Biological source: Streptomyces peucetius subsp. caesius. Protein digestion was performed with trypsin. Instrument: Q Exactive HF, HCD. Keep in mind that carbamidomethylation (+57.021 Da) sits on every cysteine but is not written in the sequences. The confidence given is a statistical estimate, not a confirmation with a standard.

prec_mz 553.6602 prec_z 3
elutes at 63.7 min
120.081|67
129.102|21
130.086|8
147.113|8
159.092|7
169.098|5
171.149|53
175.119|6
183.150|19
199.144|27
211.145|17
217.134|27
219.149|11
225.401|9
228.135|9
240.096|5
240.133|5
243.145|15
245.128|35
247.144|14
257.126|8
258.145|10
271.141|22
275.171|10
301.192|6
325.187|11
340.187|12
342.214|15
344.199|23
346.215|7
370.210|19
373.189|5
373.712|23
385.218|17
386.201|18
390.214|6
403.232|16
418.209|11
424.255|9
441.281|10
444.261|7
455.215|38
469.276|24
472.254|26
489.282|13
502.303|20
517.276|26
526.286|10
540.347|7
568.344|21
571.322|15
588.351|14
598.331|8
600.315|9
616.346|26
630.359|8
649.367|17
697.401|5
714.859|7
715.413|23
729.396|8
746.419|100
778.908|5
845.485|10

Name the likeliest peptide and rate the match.
VVVGGGVFVVPFVQQK [very strong]

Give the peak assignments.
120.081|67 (imm F)
129.102|21 (y1-18)
130.086|8 (y1-17)
147.113|8 (y1)
159.092|7 (none)
169.098|5 (none)
171.149|53 (a2)
175.119|6 (none)
183.150|19 (none)
199.144|27 (b2)
211.145|17 (none)
217.134|27 (int. PF-28)
219.149|11 (int. VF-28)
225.401|9 (none)
228.135|9 (int. VQ)
240.096|5 (none)
240.133|5 (none)
243.145|15 (none)
245.128|35 (int. PF)
247.144|14 (int. VF)
257.126|8 (int. QQ)
258.145|10 (y2-17)
271.141|22 (int. VGGG)
275.171|10 (y2)
301.192|6 (none)
325.187|11 (y5^2+)
340.187|12 (none)
342.214|15 (none)
344.199|23 (int. VPF)
346.215|7 (int. VFV)
370.210|19 (none)
373.189|5 (none)
373.712|23 (y6^2+)
385.218|17 (y3-18)
386.201|18 (y3-17)
390.214|6 (none)
403.232|16 (y3)
418.209|11 (none)
424.255|9 (none)
441.281|10 (a6)
444.261|7 (none)
455.215|38 (none)
469.276|24 (b6)
472.254|26 (int. PFVQ)
489.282|13 (none)
502.303|20 (y4)
517.276|26 (none)
526.286|10 (none)
540.347|7 (a7)
568.344|21 (b7)
571.322|15 (none)
588.351|14 (none)
598.331|8 (none)
600.315|9 (int. PFVQQ)
616.346|26 (none)
630.359|8 (none)
649.367|17 (y5)
697.401|5 (b8-18)
714.859|7 (none)
715.413|23 (b8)
729.396|8 (y6-17)
746.419|100 (y6)
778.908|5 (none)
845.485|10 (y7)